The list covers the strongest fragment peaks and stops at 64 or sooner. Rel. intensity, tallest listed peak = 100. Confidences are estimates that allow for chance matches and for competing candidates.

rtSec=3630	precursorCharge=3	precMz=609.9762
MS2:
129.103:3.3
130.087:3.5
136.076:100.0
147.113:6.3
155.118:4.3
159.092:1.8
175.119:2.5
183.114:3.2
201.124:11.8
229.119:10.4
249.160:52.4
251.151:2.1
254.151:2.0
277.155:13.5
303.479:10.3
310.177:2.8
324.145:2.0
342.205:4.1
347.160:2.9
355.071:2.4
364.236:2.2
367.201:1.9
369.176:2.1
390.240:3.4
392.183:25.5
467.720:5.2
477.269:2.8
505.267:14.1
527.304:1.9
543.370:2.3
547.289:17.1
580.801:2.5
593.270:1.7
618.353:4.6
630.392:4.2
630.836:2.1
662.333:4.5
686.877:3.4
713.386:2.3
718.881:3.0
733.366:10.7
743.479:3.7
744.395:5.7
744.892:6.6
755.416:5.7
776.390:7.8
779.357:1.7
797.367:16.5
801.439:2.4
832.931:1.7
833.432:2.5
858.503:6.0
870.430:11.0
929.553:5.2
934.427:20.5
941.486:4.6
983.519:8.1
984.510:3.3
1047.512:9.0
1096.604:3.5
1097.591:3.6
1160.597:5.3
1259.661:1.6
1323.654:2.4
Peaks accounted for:
- y(1)-H2O, 129.103
- y(1)-NH3, 130.087
- Y immonium, 136.076
- y(1), 147.113
- W immonium, 159.092
- int. LD-CO, 201.124
- int. LD, 229.119
- a(2), 249.160
- int. IH, 251.151
- b(2), 277.155
- y(2), 310.177
- int. HW, 324.145
- int. LDL, 342.205
- int. LIH, 364.236
- y(3), 367.201
- int. LYL, 390.240
- b(3), 392.183
- y(7) 2+, 467.720
- a(4), 477.269
- b(4), 505.267
- y(5)-CH4SO, 547.289
- y(9) 2+, 580.801
- y(10) 2+, 662.333
- y(11)-CH4SO 2+, 686.877
- y(11) 2+, 718.881
- y(6)-CH4SO, 733.366
- y(12)-CH4SO 2+, 744.395
- y(12)-CH4SO 2+ isotope, 744.892
- y(12) 2+, 776.390
- y(6), 797.367
- y(13) 2+, 832.931
- y(13) 2+ isotope, 833.432
- y(7)-CH4SO, 870.430
- y(7), 934.427
- y(8)-CH4SO, 983.519
- y(8), 1047.512
- y(9)-CH4SO, 1096.604
- y(9), 1160.597
- y(10)-CH4SO, 1259.661
- y(10), 1323.654
Candidate: YLDLYLIHWPM(ox)GYK 0.99
Modifications: oxidation on M11
Chemical formula: C90H126N18O21S
Mass error: +0.1 ppm
Cleavages seen: 11 of 13
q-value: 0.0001
Protein's organism: Drosophila melanogaster
Neutral mass: 1826.907 Da
Residues the ladder does not order: W9-M11

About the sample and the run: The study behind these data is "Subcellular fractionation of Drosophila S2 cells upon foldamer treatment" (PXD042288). The biological material was derived from Drosophila melanogaster. Sample conditions: material: cultured cells; medium: Schneider's Drosophila medium; time: 48 h. Protein cleavage by trypsin. Instrument and fragmentation method: Q Exactive HF, HCD.